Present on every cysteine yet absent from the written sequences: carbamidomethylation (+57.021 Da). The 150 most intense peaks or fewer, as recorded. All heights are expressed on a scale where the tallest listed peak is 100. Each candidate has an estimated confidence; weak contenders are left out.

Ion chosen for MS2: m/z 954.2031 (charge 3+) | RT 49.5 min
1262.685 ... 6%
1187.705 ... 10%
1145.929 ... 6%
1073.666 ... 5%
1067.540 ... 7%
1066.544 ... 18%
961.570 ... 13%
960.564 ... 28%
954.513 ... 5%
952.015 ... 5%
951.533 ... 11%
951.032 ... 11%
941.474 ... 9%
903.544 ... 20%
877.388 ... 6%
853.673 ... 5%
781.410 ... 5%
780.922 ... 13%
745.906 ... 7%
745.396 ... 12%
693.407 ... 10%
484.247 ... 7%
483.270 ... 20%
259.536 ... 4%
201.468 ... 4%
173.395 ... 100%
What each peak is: 960.564 y10+, 483.270 y5+, 903.544 y9+, 1066.544 b11+, 961.570 y10+ iso1, 693.407 y7+, 1187.705 y12+, 1067.540 b11+ iso1, 484.247 b5+, 1262.685 b13+, 1073.666 y11+
Match: TPEGVPLGSDIPVNLAINLGPLPLPPGGR [0.90]
Molecular formula: C130H214N34O38
Share of listed intensity explained: 42%
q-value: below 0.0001
Protein: Uncharacterized protein (FEAC_01460, A0A0D8FYK0)
Organism: Ferrimicrobium acidiphilum
Observed mass: 2859.587 Da
Peptide ends: one end was not made by the enzyme
Order not fixed by the main ion series: T1-V5, P6-I11, P12-V13, N14-I17, P21-L22, P23-L24, P25-R29

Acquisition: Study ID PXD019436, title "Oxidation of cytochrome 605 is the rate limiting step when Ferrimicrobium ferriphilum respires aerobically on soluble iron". Source species: Ferrimicrobium acidiphilum DSM 19497. Conditions of this sample: run type: fraction series; strain: DSM 19497; material: cells; fraction: basic reverse phase fraction 03. The protease used was trypsin. Instrument: Orbitrap Fusion; fragmentation: HCD.